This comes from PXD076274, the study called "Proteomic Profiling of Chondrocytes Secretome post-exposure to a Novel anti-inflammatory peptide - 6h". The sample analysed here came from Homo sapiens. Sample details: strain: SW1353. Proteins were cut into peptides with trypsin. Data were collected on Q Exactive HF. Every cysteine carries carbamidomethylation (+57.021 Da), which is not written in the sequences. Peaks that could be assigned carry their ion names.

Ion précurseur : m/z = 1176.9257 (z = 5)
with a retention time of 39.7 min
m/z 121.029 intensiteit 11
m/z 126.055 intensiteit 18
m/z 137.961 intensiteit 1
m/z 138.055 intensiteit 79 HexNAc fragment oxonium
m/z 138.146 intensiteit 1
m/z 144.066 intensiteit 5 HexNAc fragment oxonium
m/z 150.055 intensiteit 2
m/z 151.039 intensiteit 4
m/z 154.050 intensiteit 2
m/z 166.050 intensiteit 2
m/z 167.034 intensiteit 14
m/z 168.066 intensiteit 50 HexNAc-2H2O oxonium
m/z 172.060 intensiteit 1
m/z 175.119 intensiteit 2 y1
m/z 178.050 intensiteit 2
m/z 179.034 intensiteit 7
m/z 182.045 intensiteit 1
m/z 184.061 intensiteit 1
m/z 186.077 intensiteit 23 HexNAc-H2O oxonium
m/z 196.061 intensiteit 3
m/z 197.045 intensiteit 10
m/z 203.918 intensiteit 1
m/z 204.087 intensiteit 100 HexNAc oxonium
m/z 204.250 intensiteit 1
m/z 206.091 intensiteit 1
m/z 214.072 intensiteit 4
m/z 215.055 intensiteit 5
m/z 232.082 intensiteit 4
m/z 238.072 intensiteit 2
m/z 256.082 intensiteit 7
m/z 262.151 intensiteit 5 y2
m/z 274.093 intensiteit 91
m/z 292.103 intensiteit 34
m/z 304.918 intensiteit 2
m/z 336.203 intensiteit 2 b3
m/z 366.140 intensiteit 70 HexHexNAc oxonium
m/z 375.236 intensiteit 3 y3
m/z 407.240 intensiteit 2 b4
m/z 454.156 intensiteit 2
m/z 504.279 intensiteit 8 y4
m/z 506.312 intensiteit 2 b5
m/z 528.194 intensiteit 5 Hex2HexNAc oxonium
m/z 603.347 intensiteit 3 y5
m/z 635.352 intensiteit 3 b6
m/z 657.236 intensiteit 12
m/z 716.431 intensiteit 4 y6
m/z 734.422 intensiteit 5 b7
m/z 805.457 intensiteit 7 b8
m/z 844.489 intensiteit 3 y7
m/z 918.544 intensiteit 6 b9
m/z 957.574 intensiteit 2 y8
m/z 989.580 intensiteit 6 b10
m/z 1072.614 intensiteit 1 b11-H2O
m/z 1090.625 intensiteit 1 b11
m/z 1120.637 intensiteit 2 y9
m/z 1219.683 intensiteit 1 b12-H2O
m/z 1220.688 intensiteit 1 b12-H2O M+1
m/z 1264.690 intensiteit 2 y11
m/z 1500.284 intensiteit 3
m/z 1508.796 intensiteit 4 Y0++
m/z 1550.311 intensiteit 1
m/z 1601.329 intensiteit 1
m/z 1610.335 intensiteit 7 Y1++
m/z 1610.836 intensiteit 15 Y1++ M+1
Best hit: VVHAVEVALATFNAESNGSYLQLVEISR with an N-glycan of about 2864 Da, composition not settled [fairly high, 90%]
Neutral mass: 5879.592 Da